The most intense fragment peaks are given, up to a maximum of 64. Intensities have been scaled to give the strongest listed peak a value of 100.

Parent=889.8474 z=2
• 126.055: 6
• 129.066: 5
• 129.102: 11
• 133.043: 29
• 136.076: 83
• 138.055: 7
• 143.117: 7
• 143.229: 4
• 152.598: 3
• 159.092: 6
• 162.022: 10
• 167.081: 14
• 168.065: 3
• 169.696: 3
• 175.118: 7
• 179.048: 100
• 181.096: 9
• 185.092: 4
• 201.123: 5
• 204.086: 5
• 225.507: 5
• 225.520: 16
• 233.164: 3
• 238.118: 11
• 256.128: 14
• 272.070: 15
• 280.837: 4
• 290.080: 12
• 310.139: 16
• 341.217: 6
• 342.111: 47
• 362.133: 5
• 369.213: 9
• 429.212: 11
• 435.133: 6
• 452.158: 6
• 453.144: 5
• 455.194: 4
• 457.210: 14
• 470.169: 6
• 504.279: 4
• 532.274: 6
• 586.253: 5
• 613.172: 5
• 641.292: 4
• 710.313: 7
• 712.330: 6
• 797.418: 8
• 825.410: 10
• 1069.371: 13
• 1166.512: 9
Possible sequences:
1. EC(cam)YC(cam)PPDFPSALYC(cam), probability 99%
Formula: C78H107N17O25S3
Cleavages seen: 7 of 13
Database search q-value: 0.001
From protein: Prolargin (PRELP, P51888)
Taxon: Homo sapiens
Measured neutral mass: 1777.680 Da
Termini: one end was not made by the enzyme
Order taken from the database: E1-C2, P5-F8, P9-A11
Assignments:
179.05  y1
136.08  imm. Y
342.11  y2
133.04  imm. C(cam)
310.14  internal-PPD
272.07  b2-H2O
256.13  internal-PSA
457.21  internal-PPDF
167.08  internal-PS-H2O
1069.37  b8
290.08  b2
238.12  internal-PSA-H2O
1166.51  y10
369.21  internal-PSAL
710.31  y6
435.13  b3-H2O
470.17  internal-C(cam)PPD
532.27  internal-PSALY
453.14  b3
613.17  b4
455.19  y3
641.29  internal-PPDFPS
185.09  internal-PS

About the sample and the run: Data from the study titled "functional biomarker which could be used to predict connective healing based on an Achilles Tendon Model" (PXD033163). Biological source: Homo sapiens. Recorded for this sample: material: Achilles tendon biopsy; clinical group: acute Achilles tendon rupture; method: C18 nanoLC, Q Exactive HF, data-dependent HCD. Digestion was done with trypsin. Fragmented by HCD.